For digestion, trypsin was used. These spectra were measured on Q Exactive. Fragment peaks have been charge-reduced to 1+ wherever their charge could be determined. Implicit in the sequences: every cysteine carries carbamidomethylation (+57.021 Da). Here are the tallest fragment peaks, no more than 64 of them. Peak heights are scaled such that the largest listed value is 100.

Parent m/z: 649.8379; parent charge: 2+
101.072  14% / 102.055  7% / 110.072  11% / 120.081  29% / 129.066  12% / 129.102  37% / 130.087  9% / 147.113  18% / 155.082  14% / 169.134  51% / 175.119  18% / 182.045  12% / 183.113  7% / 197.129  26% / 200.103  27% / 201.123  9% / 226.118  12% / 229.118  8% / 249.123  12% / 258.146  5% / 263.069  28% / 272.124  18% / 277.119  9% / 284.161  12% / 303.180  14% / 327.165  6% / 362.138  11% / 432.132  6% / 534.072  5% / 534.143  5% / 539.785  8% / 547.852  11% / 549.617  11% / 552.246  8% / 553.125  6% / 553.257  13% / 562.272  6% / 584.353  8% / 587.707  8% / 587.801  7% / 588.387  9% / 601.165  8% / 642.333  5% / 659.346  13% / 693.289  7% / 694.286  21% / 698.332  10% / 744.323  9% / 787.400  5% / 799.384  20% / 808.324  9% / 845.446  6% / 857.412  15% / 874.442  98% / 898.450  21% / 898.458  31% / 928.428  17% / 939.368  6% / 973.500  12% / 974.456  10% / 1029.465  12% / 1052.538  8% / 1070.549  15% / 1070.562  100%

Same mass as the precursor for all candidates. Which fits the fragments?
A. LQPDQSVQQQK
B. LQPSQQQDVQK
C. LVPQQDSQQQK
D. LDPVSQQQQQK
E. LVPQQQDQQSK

Candidate D: LDPVSQQQQQK. b and y ion matches: 2 for A, 1 for B, 1 for C, 7 for D and 1 for E.

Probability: 99%
What each peak is: {"101.072": "immonium Q", "129.102": "y1-H2O", "130.087": "y1-NH3", "147.113": "y1", "201.123": "a2", "229.118": "b2", "258.146": "y2-NH3", "284.161": "int(PVS)", "642.333": "y5-NH3", "659.346": "y5", "787.400": "y6", "857.412": "y7-NH3", "874.442": "y7", "973.500": "y8", "1052.538": "y9-H2O", "1070.562": "y9"}